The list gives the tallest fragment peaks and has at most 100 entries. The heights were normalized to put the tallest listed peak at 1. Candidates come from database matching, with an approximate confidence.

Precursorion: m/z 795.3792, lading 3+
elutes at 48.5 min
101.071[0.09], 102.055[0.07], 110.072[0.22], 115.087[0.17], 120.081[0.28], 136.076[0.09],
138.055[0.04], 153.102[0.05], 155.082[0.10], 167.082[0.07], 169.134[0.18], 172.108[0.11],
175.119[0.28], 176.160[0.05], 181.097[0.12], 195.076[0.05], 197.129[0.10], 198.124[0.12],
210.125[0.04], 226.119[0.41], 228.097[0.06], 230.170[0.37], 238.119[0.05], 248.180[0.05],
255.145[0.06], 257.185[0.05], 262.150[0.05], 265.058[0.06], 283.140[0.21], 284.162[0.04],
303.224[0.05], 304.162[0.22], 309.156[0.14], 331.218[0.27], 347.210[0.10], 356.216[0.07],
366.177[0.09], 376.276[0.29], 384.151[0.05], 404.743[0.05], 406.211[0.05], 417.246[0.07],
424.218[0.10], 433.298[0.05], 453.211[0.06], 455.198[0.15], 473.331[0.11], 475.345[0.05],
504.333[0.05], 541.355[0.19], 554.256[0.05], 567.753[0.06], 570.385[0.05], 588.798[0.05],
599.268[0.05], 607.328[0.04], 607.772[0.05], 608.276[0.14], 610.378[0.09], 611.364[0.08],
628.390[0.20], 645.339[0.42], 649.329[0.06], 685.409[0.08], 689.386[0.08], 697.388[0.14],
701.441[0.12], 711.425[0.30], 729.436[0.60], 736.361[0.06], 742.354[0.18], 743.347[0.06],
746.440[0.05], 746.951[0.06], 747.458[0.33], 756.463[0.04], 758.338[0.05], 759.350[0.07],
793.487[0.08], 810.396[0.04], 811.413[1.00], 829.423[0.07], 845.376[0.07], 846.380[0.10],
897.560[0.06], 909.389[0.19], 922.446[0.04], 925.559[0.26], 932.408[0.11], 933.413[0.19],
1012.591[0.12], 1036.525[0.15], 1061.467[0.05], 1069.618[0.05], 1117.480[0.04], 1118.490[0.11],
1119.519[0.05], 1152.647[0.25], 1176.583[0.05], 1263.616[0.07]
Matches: {"(+229.16)-TPISTPVSGT(+79.97)PQPS(+79.97)PMIER": "95%"}
Mods: a TMT 6/10/11-plex tag on the N-terminus, phosphorylation on T10 and phosphorylation on S14
Error: +2.5 ppm
Share of listed intensity explained: 46%
Bond coverage: 13 of 18
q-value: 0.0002
Neutral mass: 2383.116 Da
Identified fragments: 811.41 y(7)-H3PO4, 729.44 b(5), 645.34 y(5), 230.17 whole tag, 711.43 b(5)-H2O, 175.12 y(1), 331.22 b(1), 925.56 b(7), 1152.65 b(10)-H3PO4, 304.16 y(2), 628.39 b(4), 909.39 y(7), 541.36 b(3), 1036.53 y(9)-H3PO4, 455.20 y(7)++, 1012.59 b(8), 701.44 a(5), 610.38 b(4)-H2O, 101.07 immonium Q, 417.25 y(3), 102.06 immonium E, 897.56 a(7), 567.75 y(9)++, 406.21 y(7)-H3PO4++, 303.22 a(1), 1069.62 b(9), 284.16 internal PVS, 1117.48 y(9)-NH3

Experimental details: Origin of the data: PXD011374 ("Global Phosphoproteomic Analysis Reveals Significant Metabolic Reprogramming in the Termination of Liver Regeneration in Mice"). Sample source (organism): Mus musculus. Sample conditions: material: liver; extract: phosphopeptides (IMAC enrichment). Digestion of the proteins employed trypsin. The mass spectrometer used was Q Exactive Plus, with HCD as the fragmentation method.